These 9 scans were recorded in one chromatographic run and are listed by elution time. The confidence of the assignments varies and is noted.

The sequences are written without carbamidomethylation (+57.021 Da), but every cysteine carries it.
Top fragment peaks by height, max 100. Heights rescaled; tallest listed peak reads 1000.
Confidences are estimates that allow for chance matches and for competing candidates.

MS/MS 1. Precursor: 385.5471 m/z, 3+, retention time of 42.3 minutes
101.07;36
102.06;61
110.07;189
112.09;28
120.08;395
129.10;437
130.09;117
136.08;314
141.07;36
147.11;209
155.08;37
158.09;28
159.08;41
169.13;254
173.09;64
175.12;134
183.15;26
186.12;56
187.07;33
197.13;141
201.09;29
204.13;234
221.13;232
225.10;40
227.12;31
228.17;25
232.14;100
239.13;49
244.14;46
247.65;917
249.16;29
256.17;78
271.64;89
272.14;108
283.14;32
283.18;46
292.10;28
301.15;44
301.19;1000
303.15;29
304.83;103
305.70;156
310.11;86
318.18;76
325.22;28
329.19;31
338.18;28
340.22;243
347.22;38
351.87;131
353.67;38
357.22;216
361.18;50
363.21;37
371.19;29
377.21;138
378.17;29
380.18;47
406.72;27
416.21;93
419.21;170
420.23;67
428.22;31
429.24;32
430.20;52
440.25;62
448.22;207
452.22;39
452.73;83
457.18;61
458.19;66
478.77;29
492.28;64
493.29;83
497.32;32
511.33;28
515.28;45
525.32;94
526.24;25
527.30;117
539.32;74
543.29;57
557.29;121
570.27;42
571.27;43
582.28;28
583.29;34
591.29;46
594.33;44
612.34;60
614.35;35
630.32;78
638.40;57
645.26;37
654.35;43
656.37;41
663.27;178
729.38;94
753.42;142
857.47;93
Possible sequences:
1. SRLPASLS[Dehydrated]EGR 0.30
What each peak is: 102.06: E immonium, 112.09: R-NH3 immonium, 158.09: y1-NH3, 175.12: y1, 227.12: b2-NH3, 232.14: y2, 244.14: b2, 272.14: y5²⁺, 357.22: b3, 361.18: y3, 363.21: b7²⁺, 430.20: y4, 497.32: a5, 525.32: b5, 543.29: y5, 594.33: b6-H2O, 612.34: b6, 630.32: y6

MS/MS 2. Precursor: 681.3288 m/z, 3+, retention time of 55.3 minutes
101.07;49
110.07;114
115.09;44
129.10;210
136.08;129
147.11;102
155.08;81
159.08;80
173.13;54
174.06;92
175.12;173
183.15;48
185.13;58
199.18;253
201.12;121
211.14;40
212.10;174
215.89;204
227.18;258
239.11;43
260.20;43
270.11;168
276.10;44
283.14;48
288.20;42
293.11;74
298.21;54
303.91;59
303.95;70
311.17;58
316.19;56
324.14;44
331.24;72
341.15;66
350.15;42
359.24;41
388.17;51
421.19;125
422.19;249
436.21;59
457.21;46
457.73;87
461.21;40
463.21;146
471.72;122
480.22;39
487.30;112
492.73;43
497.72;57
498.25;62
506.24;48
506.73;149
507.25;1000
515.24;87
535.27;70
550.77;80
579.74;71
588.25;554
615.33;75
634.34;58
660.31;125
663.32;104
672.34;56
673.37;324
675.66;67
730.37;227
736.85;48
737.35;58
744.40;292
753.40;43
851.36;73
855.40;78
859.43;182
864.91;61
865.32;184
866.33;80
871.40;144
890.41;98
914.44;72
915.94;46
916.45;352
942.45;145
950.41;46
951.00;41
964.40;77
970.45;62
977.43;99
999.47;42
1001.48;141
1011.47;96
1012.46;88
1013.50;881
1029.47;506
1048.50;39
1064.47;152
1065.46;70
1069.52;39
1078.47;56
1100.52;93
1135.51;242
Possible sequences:
1. GW[Dioxidation]LRDPNASPGDAGEQAIR 0.85
Calculated monoisotopic mass: 2040.9613 Da | Mass error: +1.6 ppm | Intensity explained: 52% | Organism: Mus musculus
What each peak is: 101.07: Q immonium, 155.08: int(PG), 159.08: int(AS), 175.12: y1, 185.13: int(AI), 212.10: int(PN), 270.11: int(PGD), 276.10: b2, 283.14: int(PNA), 288.20: y2, 341.15: int(PGDA), 359.24: y3, 436.21: b7²⁺, 463.21: b8-NH3²⁺, 471.72: b8²⁺, 487.30: y4, 498.25: y10-H2O²⁺, 506.24: b9-H2O²⁺, 506.73: b9-NH3²⁺, 507.25: y10²⁺, 515.24: b9²⁺, 550.77: y11²⁺, 660.31: b5, 673.37: y6, 675.66: parent-NH3³⁺, 744.40: y7, 859.43: y8, 871.40: b7, 914.44: a8, 916.45: y9, 942.45: b8, 1001.48: a9, 1011.47: b9-H2O, 1012.46: b9-NH3, 1013.50: y10, 1029.47: b9, 1100.52: y11

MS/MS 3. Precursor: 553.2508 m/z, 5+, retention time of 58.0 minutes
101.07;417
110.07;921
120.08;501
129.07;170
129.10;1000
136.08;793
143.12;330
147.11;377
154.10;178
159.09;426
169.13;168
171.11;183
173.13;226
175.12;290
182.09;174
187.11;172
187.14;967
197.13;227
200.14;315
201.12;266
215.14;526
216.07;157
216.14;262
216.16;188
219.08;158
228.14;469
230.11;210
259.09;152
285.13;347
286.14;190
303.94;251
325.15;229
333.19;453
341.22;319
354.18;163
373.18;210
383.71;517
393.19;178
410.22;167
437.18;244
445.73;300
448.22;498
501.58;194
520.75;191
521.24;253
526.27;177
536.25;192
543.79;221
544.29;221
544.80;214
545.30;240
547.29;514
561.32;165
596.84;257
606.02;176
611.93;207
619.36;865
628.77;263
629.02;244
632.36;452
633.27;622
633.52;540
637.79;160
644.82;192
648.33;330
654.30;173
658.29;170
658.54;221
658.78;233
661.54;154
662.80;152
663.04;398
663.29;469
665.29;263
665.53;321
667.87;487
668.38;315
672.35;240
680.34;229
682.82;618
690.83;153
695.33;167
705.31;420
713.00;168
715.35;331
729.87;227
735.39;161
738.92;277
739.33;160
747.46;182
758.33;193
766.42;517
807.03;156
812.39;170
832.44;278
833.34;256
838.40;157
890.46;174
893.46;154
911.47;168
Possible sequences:
1. LTQFHFHWGNSN[Ammonia-loss]DHGSEHTVDGTR 0.15
2. LTQFHFHWGN[Ammonia-loss]SNDHGSEHTVDGTR 0.15
What each peak is for the first candidate: 101.07: Q immonium, 110.07: H immonium, 120.08: F immonium, 159.09: W immonium, 175.12: y1, 187.14: a2, 197.13: b2-H2O, 215.14: b2, 333.19: y3, 393.19: y7²⁺, 448.22: y4, 520.75: y10-H2O²⁺, 521.24: y10-NH3²⁺, 547.29: y5, 648.33: y6, 739.33: b19³⁺, 758.33: y20³⁺, 833.34: y16²⁺, 893.46: b7-H2O, 911.47: b7

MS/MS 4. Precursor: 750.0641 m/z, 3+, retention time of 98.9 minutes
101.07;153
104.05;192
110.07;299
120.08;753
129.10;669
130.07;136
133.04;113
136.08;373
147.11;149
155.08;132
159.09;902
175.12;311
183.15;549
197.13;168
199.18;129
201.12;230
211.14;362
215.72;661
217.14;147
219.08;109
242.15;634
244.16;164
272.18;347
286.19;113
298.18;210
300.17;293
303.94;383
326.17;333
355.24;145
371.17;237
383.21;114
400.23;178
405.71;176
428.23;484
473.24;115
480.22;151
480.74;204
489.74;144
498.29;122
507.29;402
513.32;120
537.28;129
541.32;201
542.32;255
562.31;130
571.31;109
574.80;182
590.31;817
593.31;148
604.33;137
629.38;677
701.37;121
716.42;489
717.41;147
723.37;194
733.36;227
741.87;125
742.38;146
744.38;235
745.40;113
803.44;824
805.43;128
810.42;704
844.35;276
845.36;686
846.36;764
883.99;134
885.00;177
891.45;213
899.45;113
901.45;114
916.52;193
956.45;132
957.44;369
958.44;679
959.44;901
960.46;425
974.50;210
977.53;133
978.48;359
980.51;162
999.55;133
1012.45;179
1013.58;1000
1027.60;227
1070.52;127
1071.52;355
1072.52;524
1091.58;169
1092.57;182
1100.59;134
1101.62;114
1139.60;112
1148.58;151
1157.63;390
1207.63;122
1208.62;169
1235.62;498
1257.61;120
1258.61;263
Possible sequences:
1. RTFGGAPGFSLGSPLSSPVFPR[Methyl] 0.65
What each peak is: 120.08: F immonium, 217.14: y3²⁺, 286.19: y2, 298.18: int(SPL), 480.74: b10-H2O²⁺, 489.74: b10²⁺, 498.29: y9-H2O²⁺, 507.29: y9²⁺, 537.28: b11-H2O²⁺, 562.31: a6, 574.80: b12²⁺, 590.31: b6, 629.38: y5, 716.42: y6, 744.38: b8, 803.44: y7, 810.42: b17²⁺, 891.45: b9, 916.52: y8, 978.48: b10, 1013.58: y9, 1091.58: b11, 1148.58: b12, 1157.63: y11, 1235.62: b13

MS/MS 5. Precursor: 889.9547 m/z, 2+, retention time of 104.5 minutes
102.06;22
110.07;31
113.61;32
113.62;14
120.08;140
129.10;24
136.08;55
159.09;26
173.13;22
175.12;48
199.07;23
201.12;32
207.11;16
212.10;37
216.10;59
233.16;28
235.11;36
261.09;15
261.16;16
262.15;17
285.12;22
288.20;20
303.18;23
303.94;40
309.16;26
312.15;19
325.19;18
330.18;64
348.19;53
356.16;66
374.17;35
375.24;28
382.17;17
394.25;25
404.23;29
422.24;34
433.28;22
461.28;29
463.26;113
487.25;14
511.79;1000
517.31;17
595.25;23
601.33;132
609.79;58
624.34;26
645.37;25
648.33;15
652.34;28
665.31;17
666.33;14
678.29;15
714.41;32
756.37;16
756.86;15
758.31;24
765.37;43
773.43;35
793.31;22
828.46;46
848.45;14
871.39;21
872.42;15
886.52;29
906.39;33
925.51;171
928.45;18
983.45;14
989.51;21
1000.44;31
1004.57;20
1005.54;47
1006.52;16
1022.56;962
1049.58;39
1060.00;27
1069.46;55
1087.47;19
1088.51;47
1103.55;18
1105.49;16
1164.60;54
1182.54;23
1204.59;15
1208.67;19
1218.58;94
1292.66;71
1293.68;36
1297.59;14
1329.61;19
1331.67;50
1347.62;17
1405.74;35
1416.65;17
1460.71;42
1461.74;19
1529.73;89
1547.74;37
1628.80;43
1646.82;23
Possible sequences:
1. NTSAIQDYLQQLTGAR 0.90
Calculated monoisotopic mass: 1777.8959 Da | Mass error: -0.6 ppm | Intensity explained: 13%
What each peak is: 136.08: Y immonium, 175.12: y1, 199.07: b2-NH3, 216.10: b2, 285.12: b3-H2O, 303.18: y3, 356.16: b4-H2O, 374.17: b4, 404.23: y4, 487.25: b5, 517.31: y5, 645.37: y6, 773.43: y7, 886.52: y8, 1049.58: y9, 1164.60: y10, 1292.66: y11, 1405.74: y12

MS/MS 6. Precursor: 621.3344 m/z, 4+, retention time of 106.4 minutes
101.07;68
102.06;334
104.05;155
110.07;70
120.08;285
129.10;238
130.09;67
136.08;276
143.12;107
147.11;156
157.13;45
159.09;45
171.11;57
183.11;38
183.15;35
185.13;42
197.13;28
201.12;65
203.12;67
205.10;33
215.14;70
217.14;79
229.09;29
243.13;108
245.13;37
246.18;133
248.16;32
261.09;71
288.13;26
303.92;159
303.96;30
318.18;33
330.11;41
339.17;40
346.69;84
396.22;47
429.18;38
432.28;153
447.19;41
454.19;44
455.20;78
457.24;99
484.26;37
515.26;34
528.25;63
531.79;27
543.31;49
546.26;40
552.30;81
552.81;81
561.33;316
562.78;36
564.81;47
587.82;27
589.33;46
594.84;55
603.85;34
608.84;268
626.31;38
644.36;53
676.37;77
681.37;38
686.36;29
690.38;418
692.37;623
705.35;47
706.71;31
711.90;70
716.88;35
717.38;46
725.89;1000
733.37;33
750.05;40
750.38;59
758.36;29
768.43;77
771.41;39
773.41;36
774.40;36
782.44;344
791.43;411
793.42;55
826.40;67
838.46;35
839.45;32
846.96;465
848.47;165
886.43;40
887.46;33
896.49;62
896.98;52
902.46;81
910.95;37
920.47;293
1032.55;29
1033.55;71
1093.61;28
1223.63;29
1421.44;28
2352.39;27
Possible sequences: no confident match

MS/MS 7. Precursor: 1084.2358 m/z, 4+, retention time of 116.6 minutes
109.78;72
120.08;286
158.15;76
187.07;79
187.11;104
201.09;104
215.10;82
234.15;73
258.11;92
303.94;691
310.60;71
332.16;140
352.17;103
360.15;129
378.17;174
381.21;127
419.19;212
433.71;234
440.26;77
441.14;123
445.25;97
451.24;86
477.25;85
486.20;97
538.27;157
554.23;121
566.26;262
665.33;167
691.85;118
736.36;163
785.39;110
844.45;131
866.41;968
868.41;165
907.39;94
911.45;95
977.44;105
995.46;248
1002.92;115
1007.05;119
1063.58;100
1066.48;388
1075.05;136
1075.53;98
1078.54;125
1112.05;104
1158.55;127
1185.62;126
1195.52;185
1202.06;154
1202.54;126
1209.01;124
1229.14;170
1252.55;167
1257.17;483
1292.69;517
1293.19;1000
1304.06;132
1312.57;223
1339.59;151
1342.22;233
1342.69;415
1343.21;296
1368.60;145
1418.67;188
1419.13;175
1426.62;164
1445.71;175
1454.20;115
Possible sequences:
1. ETFLQSMPASDHEFLN[Deamidated]HYLACMLVASSGEAEPMEQFSK isolated at M+1 0.70
2. ETFLQ[Deamidated]SMPASDHEFLNHYLACMLVASSGEAEPMEQFSK isolated at M+1 0.20
Organism: Mus musculus
What each peak is for the first candidate: 120.08: F immonium, 234.15: y2, 258.11: int(GEA), 360.15: b3-H2O, 378.17: b3, 381.21: y3, 433.71: y7²⁺, 486.20: int(PMEQ), 866.41: y7, 977.44: y8-H2O, 995.46: y8, 1066.48: y9, 1195.52: y10, 1252.55: y11, 1304.06: b22-NH3²⁺, 1312.57: b22²⁺, 1339.59: y12, 1426.62: y13

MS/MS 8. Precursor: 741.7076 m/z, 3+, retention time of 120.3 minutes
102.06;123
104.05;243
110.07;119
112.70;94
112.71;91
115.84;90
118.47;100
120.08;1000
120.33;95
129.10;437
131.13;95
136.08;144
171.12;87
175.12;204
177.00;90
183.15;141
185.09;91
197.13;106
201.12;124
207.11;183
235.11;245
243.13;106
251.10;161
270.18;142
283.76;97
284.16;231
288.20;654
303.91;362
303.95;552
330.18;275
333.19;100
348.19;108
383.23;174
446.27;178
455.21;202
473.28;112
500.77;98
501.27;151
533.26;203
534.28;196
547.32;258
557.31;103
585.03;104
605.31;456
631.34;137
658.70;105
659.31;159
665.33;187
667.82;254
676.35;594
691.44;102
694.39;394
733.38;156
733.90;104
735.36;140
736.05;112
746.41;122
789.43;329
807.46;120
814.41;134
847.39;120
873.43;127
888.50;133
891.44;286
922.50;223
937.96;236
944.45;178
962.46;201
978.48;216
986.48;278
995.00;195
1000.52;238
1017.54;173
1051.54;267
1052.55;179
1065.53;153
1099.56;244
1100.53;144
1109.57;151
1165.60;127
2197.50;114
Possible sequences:
1. FSILNSQHMFEVLAAMDLR isolated at M+1 0.98
Calculated monoisotopic mass: 2221.1024 Da | Intensity explained: 38% | Organism: Mus musculus
What each peak is: 102.06: E immonium, 104.05: M immonium, 110.07: H immonium, 120.08: F immonium, 175.12: y1, 207.11: a2, 235.11: b2, 288.20: y2, 330.18: b3-H2O, 348.19: b3, 500.77: y9-NH3²⁺, 501.27: y9-NH3²⁺ isotope, 534.28: y4, 557.31: b5-H2O, 605.31: y5, 667.82: b11²⁺, 676.35: y6, 789.43: y7, 888.50: y8, 937.96: y16²⁺, 1000.52: y9-NH3, 1017.54: y9

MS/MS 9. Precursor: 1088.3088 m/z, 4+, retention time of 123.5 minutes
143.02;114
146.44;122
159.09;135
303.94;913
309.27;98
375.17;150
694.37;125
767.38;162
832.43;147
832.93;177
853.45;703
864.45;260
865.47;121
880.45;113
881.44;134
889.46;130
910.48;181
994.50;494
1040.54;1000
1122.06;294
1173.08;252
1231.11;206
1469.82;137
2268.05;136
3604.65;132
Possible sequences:
1. YRGNIYNIPICLWLLDTYPYNPPICFVKPTSSMTIK isolated at M+2 0.90
Calculated monoisotopic mass: 4347.1935 Da | Intensity explained: 61% | Organism: Mus musculus
What each peak is: 159.09: W immonium, 375.17: int(PYN), 767.38: b6, 832.43: b13²⁺, 832.93: b13²⁺ isotope, 853.45: y15²⁺, 864.45: y8, 880.45: b14-NH3²⁺, 881.44: b7, 910.48: y16²⁺, 994.50: b8, 1040.54: y18²⁺, 1122.06: y19²⁺

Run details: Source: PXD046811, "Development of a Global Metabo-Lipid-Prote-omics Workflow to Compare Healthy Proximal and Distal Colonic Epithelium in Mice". Taxon: Mus musculus. Conditions of this sample: genotype: wild type; health: healthy. Enzymatic digestion was performed using trypsin. Acquired on Q Exactive HF-X with HCD.